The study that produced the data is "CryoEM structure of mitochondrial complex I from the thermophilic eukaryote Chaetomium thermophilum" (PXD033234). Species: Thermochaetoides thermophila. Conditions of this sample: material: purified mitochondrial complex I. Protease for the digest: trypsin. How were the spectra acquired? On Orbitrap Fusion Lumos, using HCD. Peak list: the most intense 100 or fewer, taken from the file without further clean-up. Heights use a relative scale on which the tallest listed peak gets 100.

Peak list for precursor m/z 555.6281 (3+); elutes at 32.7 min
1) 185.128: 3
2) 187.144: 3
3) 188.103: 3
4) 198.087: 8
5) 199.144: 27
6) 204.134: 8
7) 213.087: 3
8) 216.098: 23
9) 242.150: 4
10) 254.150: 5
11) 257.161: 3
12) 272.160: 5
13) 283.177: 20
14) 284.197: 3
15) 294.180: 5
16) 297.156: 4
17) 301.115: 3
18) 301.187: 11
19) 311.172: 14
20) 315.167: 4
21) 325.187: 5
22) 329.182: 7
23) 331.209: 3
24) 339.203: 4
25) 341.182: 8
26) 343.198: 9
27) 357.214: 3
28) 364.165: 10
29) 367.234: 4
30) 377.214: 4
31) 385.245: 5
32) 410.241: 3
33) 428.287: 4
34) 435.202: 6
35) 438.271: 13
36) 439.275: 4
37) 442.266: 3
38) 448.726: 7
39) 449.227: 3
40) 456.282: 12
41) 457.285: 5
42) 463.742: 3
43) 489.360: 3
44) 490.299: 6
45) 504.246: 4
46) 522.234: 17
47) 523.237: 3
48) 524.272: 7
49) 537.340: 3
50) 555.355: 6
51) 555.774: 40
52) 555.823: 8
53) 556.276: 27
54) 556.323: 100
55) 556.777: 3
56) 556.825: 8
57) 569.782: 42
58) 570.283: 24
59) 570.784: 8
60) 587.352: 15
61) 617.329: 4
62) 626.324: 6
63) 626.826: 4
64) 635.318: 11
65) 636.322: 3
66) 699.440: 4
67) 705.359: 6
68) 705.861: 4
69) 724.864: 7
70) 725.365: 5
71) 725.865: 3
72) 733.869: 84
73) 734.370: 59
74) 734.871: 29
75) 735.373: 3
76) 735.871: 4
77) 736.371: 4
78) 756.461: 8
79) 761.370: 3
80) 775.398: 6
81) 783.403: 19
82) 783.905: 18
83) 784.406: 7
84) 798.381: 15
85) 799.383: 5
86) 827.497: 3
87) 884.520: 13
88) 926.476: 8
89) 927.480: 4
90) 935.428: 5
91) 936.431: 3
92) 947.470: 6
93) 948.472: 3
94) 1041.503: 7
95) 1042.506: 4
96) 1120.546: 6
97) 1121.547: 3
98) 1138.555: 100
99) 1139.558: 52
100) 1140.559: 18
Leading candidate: VVGGTIPDKYLSAC(cam)GK
Certainty: 0.98
Monoisotopic mass: 1663.8603 Da | Cleavages seen: 13 of 15 | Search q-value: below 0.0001 | Order taken from the database: G4-T5, G15-K16
Fragment annotation: 198.087 is internal GGT-H2O, 199.144 is b2+, 204.134 is y2+, 213.087 is internal PD, 216.098 is internal GGT, 254.150 is internal GTI-H2O, 272.160 is internal GTI, 315.167 is internal VGGT, 329.182 is internal GGTI, 341.182 is internal PDK, 364.165 is y3+, 435.202 is y4+, 463.742 is y8++, 504.246 is internal PDKY, 522.234 is y5+, 523.237 is y5+ iso1, 569.782 is y10++, 570.283 is y10++ iso1, 570.784 is y10++ iso2, 617.329 is internal PDKYL, 626.324 is y11++, 626.826 is y11++ iso1, 635.318 is y6+, 636.322 is y6+ iso1, 705.359 is y13++, 705.861 is y13++ iso1, 724.864 is y14-H2O++, 725.365 is y14-H2O++ iso1, 725.865 is y14-H2O++ iso2, 733.869 is y14++, 734.370 is y14++ iso1, 734.871 is y14++ iso2, 735.373 is y14++ iso3, 783.403 is y15++, 783.905 is y15++ iso1, 784.406 is y15++ iso2, 798.381 is y7+, 799.383 is y7+ iso1, 926.476 is y8+, 927.480 is y8+ iso1, 1041.503 is y9+, 1042.506 is y9+ iso1, 1120.546 is y10-H2O+, 1121.547 is y10-H2O+ iso1, 1138.555 is y10+, 1139.558 is y10+ iso1, 1140.559 is y10+ iso2
Another precursor seems to contribute: NDAVNKHPAPPTIDYPLTTR, 4+, precursor 555.79. Ions: 301.115 is b3+, 377.214 is y3+, 490.299 is y4+, 587.352 is y5+, 947.470 is b9+